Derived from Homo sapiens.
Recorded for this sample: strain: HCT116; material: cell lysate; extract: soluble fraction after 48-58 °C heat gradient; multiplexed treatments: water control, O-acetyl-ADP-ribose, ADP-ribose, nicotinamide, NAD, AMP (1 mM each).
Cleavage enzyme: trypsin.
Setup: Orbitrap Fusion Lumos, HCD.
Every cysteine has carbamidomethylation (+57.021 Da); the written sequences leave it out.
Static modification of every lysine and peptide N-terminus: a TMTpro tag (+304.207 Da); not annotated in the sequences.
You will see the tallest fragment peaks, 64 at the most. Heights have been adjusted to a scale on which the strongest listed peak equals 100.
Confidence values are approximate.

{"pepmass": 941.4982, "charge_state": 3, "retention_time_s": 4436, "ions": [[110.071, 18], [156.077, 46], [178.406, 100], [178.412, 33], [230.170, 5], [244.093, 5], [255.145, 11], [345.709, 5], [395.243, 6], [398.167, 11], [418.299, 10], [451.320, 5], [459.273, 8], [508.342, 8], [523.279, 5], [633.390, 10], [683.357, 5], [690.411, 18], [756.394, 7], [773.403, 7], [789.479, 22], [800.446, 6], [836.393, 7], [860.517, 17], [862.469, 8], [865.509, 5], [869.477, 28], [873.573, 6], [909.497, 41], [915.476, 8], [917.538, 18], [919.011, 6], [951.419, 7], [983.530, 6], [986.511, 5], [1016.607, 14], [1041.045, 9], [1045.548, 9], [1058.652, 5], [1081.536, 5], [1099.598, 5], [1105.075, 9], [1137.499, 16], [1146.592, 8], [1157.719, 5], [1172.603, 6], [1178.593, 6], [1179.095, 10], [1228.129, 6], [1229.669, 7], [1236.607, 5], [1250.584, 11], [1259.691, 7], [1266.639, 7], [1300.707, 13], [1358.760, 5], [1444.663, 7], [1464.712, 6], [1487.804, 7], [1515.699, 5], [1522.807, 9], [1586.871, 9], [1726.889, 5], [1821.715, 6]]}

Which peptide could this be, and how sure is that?
SLQGVAGVQDVEVHLEDQM[Oxidation]VLVH - almost certain

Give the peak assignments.
imm H 110.071, y(1)+ 156.077, y(2)+ 255.145, b(3)+ 633.390, b(4)+ 690.411, b(5)+ 789.479, b(6)+ 860.517, b(14)++ 862.469, b(7)+ 917.538, b(15)++ 919.011, b(16)++ 983.530, b(8)+ 1016.607, b(17)++ 1041.045, y(9)-H2O+ 1081.536, b(18)++ 1105.075, y(10)-CH4SO+ 1172.603, b(19)++ 1178.593, b(19)++ 13C 1179.095, b(20)++ 1228.129, y(10)+ 1236.607, b(10)+ 1259.691, b(11)+ 1358.760, y(12)+ 1464.712, b(12)+ 1487.804, b(13)+ 1586.871